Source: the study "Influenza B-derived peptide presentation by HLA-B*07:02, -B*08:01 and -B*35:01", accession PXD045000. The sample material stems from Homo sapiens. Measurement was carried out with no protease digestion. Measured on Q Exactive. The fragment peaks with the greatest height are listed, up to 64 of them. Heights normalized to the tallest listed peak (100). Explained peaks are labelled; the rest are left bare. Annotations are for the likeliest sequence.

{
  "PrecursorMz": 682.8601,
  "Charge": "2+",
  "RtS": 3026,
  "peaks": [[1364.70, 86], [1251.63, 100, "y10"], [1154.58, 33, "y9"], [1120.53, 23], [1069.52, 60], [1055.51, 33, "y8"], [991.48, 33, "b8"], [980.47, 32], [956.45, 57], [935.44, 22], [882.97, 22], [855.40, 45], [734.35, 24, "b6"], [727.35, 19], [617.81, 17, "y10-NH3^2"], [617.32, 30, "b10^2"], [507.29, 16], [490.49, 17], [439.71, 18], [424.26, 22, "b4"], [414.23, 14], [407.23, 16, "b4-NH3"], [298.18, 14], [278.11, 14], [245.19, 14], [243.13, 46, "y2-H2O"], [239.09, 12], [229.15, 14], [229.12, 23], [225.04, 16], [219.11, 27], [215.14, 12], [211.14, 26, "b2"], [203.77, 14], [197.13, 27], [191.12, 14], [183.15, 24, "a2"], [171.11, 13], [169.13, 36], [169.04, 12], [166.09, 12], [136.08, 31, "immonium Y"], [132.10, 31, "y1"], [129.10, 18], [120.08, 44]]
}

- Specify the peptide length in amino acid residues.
  Length: 11 residues.

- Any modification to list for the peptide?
  Yep: oxidation on M6.

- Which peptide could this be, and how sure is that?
  IPVNYM(+15.99)KELEL
How sure: 99%